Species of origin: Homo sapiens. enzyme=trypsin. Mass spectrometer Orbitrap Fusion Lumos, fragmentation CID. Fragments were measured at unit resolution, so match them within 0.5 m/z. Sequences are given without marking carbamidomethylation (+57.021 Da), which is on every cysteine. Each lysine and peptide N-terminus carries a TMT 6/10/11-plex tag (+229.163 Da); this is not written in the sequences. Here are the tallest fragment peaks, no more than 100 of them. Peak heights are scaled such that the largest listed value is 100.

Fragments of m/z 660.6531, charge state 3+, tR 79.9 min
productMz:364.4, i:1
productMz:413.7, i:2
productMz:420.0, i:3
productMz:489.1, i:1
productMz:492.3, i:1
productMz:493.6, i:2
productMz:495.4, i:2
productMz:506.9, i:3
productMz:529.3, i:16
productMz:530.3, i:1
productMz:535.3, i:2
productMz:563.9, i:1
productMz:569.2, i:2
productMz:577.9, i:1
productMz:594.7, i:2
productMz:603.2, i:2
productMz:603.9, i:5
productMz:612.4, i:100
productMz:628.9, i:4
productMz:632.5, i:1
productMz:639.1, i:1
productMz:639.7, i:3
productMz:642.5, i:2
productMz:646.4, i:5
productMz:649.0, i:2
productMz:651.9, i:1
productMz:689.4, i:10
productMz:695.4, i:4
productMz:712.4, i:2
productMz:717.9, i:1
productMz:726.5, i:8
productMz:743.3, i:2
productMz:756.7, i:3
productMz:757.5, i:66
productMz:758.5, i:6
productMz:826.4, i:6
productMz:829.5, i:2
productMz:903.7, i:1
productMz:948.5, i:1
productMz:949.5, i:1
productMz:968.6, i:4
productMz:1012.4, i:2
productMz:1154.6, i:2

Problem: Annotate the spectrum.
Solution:
mz,ion
689.4,y5
826.4,y6
413.7,y6^2+
506.9,y7^2+
612.4,y9^2+
642.5,b4
757.5,b5
968.6,b7
1154.6,b8
646.4,b9^2+
529.3,y4 or b3
726.5,y11^2+ or b10^2+
758.5,b5 isotope

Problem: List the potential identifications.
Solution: DALLDPNWHCPPCR
Match confidence: very high, 99%
Next best: none close

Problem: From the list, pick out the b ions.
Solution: b4, b5, b7, b8 and b9.